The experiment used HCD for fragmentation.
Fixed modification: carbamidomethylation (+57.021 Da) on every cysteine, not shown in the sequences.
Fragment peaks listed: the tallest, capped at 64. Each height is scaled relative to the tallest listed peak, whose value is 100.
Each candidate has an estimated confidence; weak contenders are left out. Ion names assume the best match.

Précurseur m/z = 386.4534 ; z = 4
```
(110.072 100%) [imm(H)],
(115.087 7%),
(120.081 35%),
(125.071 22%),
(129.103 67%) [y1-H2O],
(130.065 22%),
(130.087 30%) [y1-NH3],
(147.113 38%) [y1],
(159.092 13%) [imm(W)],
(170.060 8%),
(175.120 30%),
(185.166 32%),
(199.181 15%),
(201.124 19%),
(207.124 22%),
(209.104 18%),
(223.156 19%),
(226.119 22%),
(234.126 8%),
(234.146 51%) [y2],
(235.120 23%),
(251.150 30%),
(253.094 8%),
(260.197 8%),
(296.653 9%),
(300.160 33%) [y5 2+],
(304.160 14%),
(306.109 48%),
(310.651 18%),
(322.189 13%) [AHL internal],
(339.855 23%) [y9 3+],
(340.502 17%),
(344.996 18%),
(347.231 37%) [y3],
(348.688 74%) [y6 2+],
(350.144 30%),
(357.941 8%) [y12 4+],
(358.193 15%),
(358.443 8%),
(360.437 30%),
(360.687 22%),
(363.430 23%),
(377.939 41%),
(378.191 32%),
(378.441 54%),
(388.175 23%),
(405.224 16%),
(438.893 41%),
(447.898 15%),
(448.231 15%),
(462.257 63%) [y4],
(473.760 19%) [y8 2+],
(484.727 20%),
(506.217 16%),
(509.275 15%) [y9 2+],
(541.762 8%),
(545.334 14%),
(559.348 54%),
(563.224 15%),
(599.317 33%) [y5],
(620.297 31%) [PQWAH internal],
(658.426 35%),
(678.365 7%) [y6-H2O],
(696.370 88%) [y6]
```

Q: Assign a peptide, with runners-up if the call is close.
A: NPQWAHLPHDLSK
Confidence: 99%
Lower-ranked matches: nothing close